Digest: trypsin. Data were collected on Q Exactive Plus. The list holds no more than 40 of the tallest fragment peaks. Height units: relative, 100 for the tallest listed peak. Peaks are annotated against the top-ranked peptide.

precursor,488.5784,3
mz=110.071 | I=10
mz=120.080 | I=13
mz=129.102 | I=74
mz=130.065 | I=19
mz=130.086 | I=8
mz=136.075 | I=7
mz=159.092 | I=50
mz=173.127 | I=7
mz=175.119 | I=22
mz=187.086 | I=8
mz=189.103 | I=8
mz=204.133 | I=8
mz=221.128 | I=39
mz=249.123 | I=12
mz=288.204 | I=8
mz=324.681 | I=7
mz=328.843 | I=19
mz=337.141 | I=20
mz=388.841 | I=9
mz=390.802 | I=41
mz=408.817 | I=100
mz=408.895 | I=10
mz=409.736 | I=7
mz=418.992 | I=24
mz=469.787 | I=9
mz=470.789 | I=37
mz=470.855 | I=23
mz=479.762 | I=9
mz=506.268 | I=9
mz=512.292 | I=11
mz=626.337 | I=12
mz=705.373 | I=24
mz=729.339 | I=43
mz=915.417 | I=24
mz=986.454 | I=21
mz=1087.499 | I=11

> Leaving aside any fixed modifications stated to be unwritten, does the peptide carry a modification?
No modifications to list.

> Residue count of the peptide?
The peptide has 12 residues.

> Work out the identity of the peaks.
imm(W): 159.092
y6: 729.339
y7: 915.417
y1: 175.119
y8: 986.454
imm(F): 120.080
y5: 626.337
y9: 1087.499
y4: 512.292
imm(H): 110.071
y2: 288.204

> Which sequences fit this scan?
KTFTAWCNSHLR
Certainty: 99%

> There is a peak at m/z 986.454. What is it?
m/z 986.454 is labelled y8, which refers to the last 8 residues (AWCNSHLR), charge 1+.

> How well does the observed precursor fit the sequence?
The calculated value is m/z 488.5786, and the resulting error is -0.4 ppm.

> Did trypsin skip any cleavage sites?
1 found, after K1.

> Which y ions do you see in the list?
y1, y2, y4, y5, y6, y7, y8 and y9.